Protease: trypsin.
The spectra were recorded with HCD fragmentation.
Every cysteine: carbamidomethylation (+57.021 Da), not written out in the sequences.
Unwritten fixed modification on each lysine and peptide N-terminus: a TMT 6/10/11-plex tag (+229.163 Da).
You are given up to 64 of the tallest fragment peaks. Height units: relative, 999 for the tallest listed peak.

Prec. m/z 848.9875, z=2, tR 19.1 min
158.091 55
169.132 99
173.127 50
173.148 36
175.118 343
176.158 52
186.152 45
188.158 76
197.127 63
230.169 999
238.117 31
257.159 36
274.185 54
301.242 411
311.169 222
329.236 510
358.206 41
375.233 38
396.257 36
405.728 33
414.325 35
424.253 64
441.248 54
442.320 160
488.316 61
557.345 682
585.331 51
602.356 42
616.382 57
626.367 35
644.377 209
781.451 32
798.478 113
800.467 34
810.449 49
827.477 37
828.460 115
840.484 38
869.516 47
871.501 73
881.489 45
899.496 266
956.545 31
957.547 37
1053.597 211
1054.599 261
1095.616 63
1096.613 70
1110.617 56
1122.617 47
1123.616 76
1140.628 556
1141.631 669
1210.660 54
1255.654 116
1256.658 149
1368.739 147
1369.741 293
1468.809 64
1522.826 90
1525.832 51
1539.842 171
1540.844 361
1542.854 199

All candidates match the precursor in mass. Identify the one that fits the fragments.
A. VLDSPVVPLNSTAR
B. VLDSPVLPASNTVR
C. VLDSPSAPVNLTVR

Answer: C
Tally of matched b and y ions: 10 for A, 12 for B and 19 for C.

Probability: 99%
Interpreted peaks:
  230.169 cleaved tag
  557.345 b3
  1141.631 y11 isotope
  1140.628 y11
  329.236 b1
  301.242 a1
  175.118 y1
  899.496 b7
  1054.599 y10 isotope
  311.169 int(PVN)
  1053.597 y10
  644.377 b4
  442.320 b2
  1256.658 y12 isotope
  1368.739 y13
  1255.654 y12
  828.460 b6
  798.478 y7
  169.132 int(PV-28)
  871.501 a7
  1096.613 b9 isotope
  424.253 int(PVNL)
  197.127 int(PV)
  1095.616 b9
  488.316 y4
  616.382 a4
  158.091 y1-17
  274.185 y2
  585.331 y5-17
  810.449 b6-18
  1122.617 y11-18
  869.516 y8
  881.489 b7-18
  602.356 y5
  358.206 y3-17
  375.233 y3
  957.547 y9 isotope
  257.159 y2-17
  414.325 a2
  626.367 b4-18
  800.467 a6
  781.451 y7-17
  956.545 y9